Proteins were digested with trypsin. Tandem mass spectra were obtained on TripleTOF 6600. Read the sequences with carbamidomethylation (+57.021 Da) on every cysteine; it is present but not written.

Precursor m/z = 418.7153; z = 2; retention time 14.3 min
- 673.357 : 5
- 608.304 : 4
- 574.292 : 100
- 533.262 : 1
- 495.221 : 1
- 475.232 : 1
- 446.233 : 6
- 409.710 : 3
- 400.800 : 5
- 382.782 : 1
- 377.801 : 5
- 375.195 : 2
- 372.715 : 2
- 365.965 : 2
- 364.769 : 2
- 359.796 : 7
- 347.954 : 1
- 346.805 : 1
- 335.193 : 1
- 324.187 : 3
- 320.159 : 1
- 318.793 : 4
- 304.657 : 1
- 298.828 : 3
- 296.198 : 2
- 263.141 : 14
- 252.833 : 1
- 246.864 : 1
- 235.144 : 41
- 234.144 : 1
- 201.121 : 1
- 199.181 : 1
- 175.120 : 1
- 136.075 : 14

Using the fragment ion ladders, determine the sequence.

The precursor appears at m/z 418.7153 with charge 2+; its neutral mass is 835.416 Da.

Take water plus a proton (19.018) as the start and read the y series from the C-terminus:
y1 175.120: +156.102 = R
y3 375.195: +200.075 = perhaps A + E (order unknown)
y4 446.233: +71.038 = A
y? 574.292: +128.059 = perhaps Q, or A + G (order unknown)
y? 673.357: +99.065 = V
Delta (MH+ - last y): 163.07 = Y

b ions in order from the N-terminus, measured from a proton (1.007):
b2 263.141: +262.134 = perhaps V + Y (order unknown)
b3 320.159: +57.018 = G
b? 533.262: +213.103 = perhaps G + R, or N + V (order unknown)
Gap from the last b ion to MH+ - H2O: 285.15 = perhaps E + R, or V + W (order unknown)

Given the precursor mass, the b ion at 320.159 and the y ion at 446.233 break bonds that are 71.04 apart: A
Given the precursor mass, the b ion at 533.262 and the y ion at 375.195 break bonds that are 71.03 apart: A
Given the precursor mass, the b ion at 533.262 and the y ion at 175.120 break bonds that are 129.05 apart: E

The spectrum matches YVGAAAER, whose calculated mass is 835.419 Da.

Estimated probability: 99%
Annotation:
| m/z | ion |
|---|---|
| 574.292 | y(6) |
| 235.144 | a(2) |
| 263.141 | b(2) |
| 136.075 | imm Y |
| 446.233 | y(4) |
| 673.357 | y(7) |
| 409.710 | precursor-H2O²⁺ |
| 375.195 | y(3) |
| 320.159 | b(3) |
| 533.262 | b(6) |
| 175.120 | y(1) |